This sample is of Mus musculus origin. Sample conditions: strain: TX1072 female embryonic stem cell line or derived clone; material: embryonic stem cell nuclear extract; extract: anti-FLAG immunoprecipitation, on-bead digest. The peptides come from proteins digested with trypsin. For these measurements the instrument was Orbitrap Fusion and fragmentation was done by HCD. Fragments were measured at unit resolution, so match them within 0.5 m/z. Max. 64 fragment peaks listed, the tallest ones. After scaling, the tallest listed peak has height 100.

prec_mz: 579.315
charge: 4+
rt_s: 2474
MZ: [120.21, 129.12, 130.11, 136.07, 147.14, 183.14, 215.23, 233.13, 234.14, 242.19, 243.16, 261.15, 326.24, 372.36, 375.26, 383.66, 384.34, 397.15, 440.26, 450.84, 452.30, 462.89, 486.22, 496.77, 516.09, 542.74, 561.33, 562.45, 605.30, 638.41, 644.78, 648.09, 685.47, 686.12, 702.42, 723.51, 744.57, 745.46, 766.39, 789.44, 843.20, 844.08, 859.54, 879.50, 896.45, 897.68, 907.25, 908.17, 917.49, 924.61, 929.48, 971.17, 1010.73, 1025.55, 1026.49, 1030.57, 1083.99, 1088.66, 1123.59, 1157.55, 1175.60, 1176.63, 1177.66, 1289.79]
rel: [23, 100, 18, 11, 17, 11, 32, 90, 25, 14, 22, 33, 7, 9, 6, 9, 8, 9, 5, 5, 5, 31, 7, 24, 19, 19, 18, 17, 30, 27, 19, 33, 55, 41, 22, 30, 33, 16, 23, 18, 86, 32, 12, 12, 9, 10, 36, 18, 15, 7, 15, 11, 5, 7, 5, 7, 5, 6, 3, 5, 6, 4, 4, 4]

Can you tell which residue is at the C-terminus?
Lysine, i.e. K.

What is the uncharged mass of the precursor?
Subtract 1.00728 from the m/z and multiply the result by 4: 2313.231 Da.

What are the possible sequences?
FIIKKPEMFETAIKESTSSK
Confidence: very strong

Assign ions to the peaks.
* 147.14 = y1+ +K
* 638.41 = y6+
* 766.39 = y7+ +K
* 383.66 = y7++
* 879.50 = y8+ +I
* 440.26 = y8++
* 843.20 = y15++
* 907.25 = y16++ +K
* 605.30 = y16+++
* 971.17 = y17++ +K
* 648.09 = y17+++
* 685.47 = y18+++ +I
* 1083.99 = y19++ +I
* 261.15 = b2+ +FI
* 129.12 = y1-H2O+
* 243.16 = b2-H2O+
* 233.13 = a2+
* 723.51 = b19+++ or y19+++
* 120.21 = immonium F

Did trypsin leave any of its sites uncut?
Missed after K4 and K14; count 2.

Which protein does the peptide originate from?
General transcription factor II-I (Gtf2i, Q9ESZ8), residues 803 to 822.

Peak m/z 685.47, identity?
m/z 685.47 corresponds to y18+++, i.e. the last 18 residues (IKKPEMFETAIKESTSSK), charge 3+.

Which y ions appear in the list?
y1, y6, y7, y8, y15, y16, y17, y18 and y19.